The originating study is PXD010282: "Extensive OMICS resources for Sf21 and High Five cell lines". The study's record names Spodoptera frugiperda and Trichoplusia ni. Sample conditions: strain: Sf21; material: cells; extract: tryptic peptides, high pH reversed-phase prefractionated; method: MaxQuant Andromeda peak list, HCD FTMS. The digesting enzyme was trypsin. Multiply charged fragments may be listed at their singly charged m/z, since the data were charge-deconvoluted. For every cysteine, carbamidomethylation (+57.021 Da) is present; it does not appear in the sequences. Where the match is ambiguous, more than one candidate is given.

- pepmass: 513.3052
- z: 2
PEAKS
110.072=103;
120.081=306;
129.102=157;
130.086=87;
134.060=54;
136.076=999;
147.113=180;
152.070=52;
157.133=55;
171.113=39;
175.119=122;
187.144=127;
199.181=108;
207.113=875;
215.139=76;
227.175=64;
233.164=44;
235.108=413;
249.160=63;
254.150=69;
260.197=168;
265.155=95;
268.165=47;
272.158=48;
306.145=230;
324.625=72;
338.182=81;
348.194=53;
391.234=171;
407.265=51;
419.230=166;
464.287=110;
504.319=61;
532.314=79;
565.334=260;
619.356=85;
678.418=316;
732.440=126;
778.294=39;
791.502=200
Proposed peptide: AYILTGFIK
P(correct): 99%
Lower-ranked matches: nothing close
Modified residues: none
Elemental formula: C51H80N10O12
Precursor mass error: +0.1 ppm
Bond coverage: 7 of 8
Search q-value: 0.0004
Residues whose order the peaks leave open: A1-Y2
Matched peaks:
120.081: imm. F
129.102: y1-H2O
130.086: y1-NH3
136.076: imm. Y
147.113: y1
187.144: internal LT-CO
199.181: internal IL-CO
207.113: a2
215.139: internal LT
227.175: internal IL
235.108: b2
254.150: internal LTG-H2O
260.197: y2
272.158: internal LTG
306.145: internal TGF
348.194: b3
407.265: y3
419.230: internal LTGF
464.287: y4
565.334: y5
678.418: y6
791.502: y7